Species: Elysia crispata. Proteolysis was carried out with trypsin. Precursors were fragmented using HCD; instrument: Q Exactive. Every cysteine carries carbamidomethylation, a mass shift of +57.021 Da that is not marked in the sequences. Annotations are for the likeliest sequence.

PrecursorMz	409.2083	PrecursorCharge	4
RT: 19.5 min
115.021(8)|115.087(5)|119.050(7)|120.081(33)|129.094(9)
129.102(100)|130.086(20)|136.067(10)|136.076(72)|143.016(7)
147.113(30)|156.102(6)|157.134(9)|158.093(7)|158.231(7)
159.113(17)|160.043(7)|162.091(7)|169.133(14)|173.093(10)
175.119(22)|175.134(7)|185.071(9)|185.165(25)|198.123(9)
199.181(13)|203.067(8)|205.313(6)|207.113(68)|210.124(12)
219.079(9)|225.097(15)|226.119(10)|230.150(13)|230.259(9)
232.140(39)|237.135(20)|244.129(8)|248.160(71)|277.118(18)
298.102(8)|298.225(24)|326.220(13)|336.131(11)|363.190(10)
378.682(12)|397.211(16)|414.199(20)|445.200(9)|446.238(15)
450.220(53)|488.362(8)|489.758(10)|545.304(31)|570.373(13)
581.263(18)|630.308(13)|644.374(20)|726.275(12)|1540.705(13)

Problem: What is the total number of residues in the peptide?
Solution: 15 residues.

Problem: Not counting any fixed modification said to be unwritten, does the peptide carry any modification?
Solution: The answer is no.

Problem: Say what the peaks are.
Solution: 147.113 [y1 +K], 248.160 [y2 +T], 363.190 [y3 +D], 450.220 [y4 +S], 581.263 [y5 +M], 378.682 [b7^2], 414.199 [b8^2 +A], 129.102 [y1-18], 130.086 [y1-17], 230.150 [y2-18], 173.093 [y3-18^2]

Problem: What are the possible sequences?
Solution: NPVHNGHALLMSDTK
Estimated confidence: 99%